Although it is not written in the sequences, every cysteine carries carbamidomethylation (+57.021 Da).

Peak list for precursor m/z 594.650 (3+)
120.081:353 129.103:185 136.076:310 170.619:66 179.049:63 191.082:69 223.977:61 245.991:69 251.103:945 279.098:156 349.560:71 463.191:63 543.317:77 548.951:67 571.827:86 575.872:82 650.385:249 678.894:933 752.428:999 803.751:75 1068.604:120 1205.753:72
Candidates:
1. DYFGITPLSRRLALC, 90%
PTMs: only the fixed ones; Chemical formula: C80H128N22O22S; Share of listed intensity explained: 81%; Backbone bonds with an ion: 5 of 14; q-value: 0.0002
Fragment matches: 179.049 is y(1), 543.317 is y(9)++, 650.385 is y(11)++, 678.894 is y(12)++, 752.428 is y(13)++, 279.098 is b(2), 1068.604 is y(9)-NH3, 251.103 is a(2), 120.081 is Imm-F, 136.076 is Imm-Y

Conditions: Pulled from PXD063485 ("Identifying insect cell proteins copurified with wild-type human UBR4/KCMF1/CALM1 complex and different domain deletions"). Organism(s): Trichoplusia ni. The sample: strain: High Five cells; material: purified recombinant human UBR4/KCMF1/CALM1 complex with copurified insect proteins; extract: HisTrap affinity and size-exclusion purification. Protease for the digest: Asp-N. Fragmentation: HCD; instrument: Orbitrap Exploris 480.